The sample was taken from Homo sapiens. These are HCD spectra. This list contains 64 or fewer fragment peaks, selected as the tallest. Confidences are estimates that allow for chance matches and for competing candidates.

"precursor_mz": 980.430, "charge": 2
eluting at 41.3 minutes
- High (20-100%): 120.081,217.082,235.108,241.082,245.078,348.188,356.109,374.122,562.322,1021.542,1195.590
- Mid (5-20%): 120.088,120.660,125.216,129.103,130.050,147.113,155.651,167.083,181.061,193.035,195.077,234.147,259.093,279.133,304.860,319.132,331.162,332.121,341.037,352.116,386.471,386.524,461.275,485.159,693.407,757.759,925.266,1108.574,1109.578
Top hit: DEEEDFSSPSFQTLNSK (confidence 99%)
Modified residues: none; Formula: C83H122N20O35; Monoisotopic mass: 1958.8381 Da; Matched intensity: 80%; Source protein: TBC1 domain family member 22B (TBC1D22B, Q9NU19)
Annotation: 147.11 y1, 234.15 y2, 348.19 y3, 461.28 y4, 562.32 y5, 1021.54 y9, 1108.57 y10, 1195.59 y11, 245.08 b2, 374.12 b3, 129.10 y1-H2O, 331.16 y3-NH3, 356.11 b3-H2O, 485.16 b4-H2O, 217.08 a2, 235.11 FS internal, 241.08 EE-H2O internal, 259.09 EE internal, 120.08 immonium F, 1109.58 y10 M+1